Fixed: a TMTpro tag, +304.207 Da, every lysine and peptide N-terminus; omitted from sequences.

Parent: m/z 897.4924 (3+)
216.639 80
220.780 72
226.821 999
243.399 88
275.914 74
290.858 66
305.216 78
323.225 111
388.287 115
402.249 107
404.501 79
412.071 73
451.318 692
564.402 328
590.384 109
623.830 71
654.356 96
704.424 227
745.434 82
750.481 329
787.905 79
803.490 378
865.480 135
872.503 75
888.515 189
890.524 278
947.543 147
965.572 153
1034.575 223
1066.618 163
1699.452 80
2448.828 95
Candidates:
- TALNVSGSM(ox)TAGTLTSQWLK - 99%
Calculated mass: 2689.4606 Da; Error: -1.9 ppm; Explained intensity: 52%; Cleavages seen: 11 of 19; Observed mass: 2689.455 Da; Residues the ladder does not order: T1-L3, M9-L14, S16-Q17
Peak labels: 451.318 -> y1, 564.402 -> y2, 590.384 -> b3, 704.424 -> b4, 750.481 -> y3, 803.490 -> b5, 890.524 -> b6, 947.543 -> b7, 965.572 -> y5, 1034.575 -> b8, 1066.618 -> y6

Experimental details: Proteins were proteolysed with trypsin. MS used: Orbitrap Fusion Lumos.